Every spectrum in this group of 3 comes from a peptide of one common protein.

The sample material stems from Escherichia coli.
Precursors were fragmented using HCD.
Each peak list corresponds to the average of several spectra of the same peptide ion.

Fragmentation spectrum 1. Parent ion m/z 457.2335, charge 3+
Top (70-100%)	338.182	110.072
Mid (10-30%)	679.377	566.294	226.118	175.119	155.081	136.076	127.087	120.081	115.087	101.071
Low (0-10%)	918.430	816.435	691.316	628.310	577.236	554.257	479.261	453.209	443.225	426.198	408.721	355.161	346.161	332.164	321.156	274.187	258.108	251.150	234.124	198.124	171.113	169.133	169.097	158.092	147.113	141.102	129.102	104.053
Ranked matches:
1) PQEAQHLLDYR (very high)
Labelled peaks: 338.182 -> y2, 110.072 -> imm H, 175.119 -> y1, 566.294 -> y4, 679.377 -> y5, 136.076 -> imm Y, 226.118 -> b2, 101.071 -> imm Q, 816.435 -> y6, 554.257 -> b5, 158.092 -> y1-NH3, 453.209 -> y3, 355.161 -> b3, 198.124 -> a2, 346.161 -> b6^2+, 321.156 -> y2-NH3, 691.316 -> b6, 426.198 -> b4, 479.261 -> internal HLLD, 251.150 -> internal HL, 258.108 -> internal QE, 628.310 -> y10-NH3^2+, 408.721 -> y6^2+

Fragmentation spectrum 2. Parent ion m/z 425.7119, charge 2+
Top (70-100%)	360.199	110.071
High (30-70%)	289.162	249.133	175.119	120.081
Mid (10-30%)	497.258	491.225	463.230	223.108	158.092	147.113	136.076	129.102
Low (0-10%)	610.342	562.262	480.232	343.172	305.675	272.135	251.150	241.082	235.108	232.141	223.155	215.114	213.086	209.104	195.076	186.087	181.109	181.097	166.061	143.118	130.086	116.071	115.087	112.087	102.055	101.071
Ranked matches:
1) Q(pyro)ELHAGGR (very high)
Labelled peaks: 360.199 -> y4, 110.071 -> imm H, 249.133 -> y5^2+, 175.119 -> y1, 289.162 -> y3, 497.258 -> y5, 463.230 -> a4, 491.225 -> b4, 158.092 -> y1-NH3, 343.172 -> y4-NH3, 209.104 -> internal HA, 223.155 -> internal LH-CO, 112.087 -> imm R-NH3, 272.135 -> y3-NH3, 251.150 -> internal LH, 215.114 -> y2-NH3, 181.109 -> internal HA-CO, 305.675 -> y6^2+, 213.086 -> a2, 480.232 -> y5-NH3, 102.055 -> imm E, 186.087 -> internal AGG, 241.082 -> b2, 610.342 -> y6, 232.141 -> y2, 562.262 -> b5

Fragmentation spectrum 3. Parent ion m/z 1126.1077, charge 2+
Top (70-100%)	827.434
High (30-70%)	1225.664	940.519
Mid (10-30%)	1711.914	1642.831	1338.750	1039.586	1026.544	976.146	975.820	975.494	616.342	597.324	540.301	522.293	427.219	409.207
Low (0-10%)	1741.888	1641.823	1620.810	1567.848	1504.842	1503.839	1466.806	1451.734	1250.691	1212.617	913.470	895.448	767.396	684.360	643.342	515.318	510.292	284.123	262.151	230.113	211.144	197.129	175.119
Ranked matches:
1) Q(pyro)TLTIGSTQIWVLPNPSGLSR (very high)
Labelled peaks: 827.434 -> y8, 940.519 -> y9, 1225.664 -> y11, 409.207 -> b4-H2O, 1039.586 -> y10, 522.293 -> b5-H2O, 1026.544 -> b10, 427.219 -> b4, 597.324 -> b6, 1711.914 -> y16, 540.301 -> b5, 616.342 -> y6, 1338.750 -> y12, 1212.617 -> b11, 230.113 -> internal TQ, 175.119 -> y1, 684.360 -> b7, 767.396 -> b8-H2O, 1466.806 -> y13, 1567.848 -> y14, 211.144 -> internal LP, 262.151 -> y2, 895.448 -> b9-H2O, 913.470 -> b9

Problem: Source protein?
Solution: G/U mismatch-specific DNA glycosylase (mug, P0A9H1).

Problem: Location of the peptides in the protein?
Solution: PQEAQHLLDYR (53-63), QELHAGGR (83-90), QTLTIGSTQIWVLPNPSGLSR (126-146).

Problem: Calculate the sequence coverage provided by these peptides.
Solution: The protein has 168 residues and they cover 40 of them (24%).